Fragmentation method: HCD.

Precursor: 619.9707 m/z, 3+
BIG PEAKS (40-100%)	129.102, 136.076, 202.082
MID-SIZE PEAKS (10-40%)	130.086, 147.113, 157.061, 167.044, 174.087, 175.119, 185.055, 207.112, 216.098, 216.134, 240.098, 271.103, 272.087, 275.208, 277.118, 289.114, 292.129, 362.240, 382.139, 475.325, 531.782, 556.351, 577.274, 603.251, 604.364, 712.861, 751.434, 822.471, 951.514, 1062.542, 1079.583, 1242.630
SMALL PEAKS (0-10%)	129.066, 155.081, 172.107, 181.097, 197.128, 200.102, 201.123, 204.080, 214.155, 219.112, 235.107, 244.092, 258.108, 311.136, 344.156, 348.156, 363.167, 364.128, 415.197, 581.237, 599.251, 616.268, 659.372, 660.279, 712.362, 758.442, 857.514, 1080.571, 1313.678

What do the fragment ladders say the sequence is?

Precursor at m/z 619.9707 and 3+, hence neutral mass 1856.890 Da.

We read the y series from the C-terminus, starting from water plus a proton (19.018):
y1 147.113: +128.095 = K
y2 275.208: +128.095 = K
y3 362.240: +87.032 = S
y4 475.325: +113.085 = L/I
y5 604.364: +129.039 = E
y6 751.434: +147.070 = F
y7 822.471: +71.037 = A
y8 951.514: +129.043 = E
y10 1242.630: +291.116 = a gap that may be Q + Y (this step gives no order)
y11 1313.678: +71.048 = A
Gap between the last y ion and the whole peptide (MH+): 544.22 = a gap, left open

b series, read from the N-terminus, beginning at a proton (1.007):
b2 202.082: +201.075 = a gap that may be N + S (this step gives no order)
b3 289.114: +87.032 = S
b? 616.268: +327.154 = a gap, left open

Between the cleavages of b 289.114 and y 1313.678, by the precursor mass: 256.11 = a mass that would fit Q + Q

Partial sequence: {201.075}S{256.11}A{291.116}EAFELSKK. Read L as L or I.

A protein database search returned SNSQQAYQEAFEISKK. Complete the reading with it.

The gap of 201.075 is SN, calculated 201.075.
The gap of 256.11 is QQ, calculated 256.117.
The gap of 291.116 is YQ, calculated 291.122.
Whole peptide: calculated 1856.890 Da, measured 1856.890.

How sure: firm, 99%
What each peak is:
y1 147.113
y2 275.208
y3 362.240
y4 475.325
y5 604.364
y6 751.434
y7 822.471
y8 951.514
y10 1242.630
y11 1313.678
b2 202.082
b3 289.114
b6 616.268
y1-H2O 129.102
y1-NH3 130.086
y9-NH3 1062.542
y9-NH3++ 531.782
y12-H2O++ 712.362
y12-NH3++ 712.861
b2-NH3 185.055
b3-H2O 271.103
b3-NH3 272.087
a2 174.087
internal QA-CO 172.107
internal QA 200.102
internal IS 201.123
internal AY-CO 207.112
internal SQ 216.098
internal SK 216.134
internal AF 219.112
internal AY 235.107
internal QE-H2O 240.098
internal QE 258.108
internal FE 277.118
internal YQ 292.129
internal SQQ 344.156
internal EAF 348.156
internal QAY 363.167
internal SQQA 415.197
Y immonium 136.076